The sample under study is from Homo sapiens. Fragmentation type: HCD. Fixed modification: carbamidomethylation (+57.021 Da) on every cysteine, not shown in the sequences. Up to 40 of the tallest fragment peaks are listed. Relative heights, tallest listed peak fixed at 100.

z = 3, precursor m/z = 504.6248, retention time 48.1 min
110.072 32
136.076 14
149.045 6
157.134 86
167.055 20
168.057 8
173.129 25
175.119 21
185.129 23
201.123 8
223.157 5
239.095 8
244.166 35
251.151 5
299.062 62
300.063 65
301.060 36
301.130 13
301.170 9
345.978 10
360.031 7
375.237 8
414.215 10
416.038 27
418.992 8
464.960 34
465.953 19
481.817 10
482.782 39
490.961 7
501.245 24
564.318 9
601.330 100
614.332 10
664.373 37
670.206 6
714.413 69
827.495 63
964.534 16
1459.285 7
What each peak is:
601.330 y5
157.134 a2
714.413 y6
827.495 y7
482.782 y8++
664.373 y11++
244.166 a3
110.072 imm. H
173.129 int. LS-CO
501.245 int. SIYH
185.129 b2
175.119 y1
136.076 imm. Y
301.130 int. YH
414.215 int. IYH
564.318 y9++
301.170 y5++
375.237 y3
201.123 int. LS
251.151 int. HI
223.157 int. HI-CO
Rank 1: ALSIYHILPETVR (0.99)
Modifications: none; Monoisotopic mass: 1510.8508 Da; Share of listed intensity explained: 63%; Protein: Putative methyltransferase NSUN7 (NSUN7, Q8NE18); Protein positions: 181-193; Observed mass: 1510.853 Da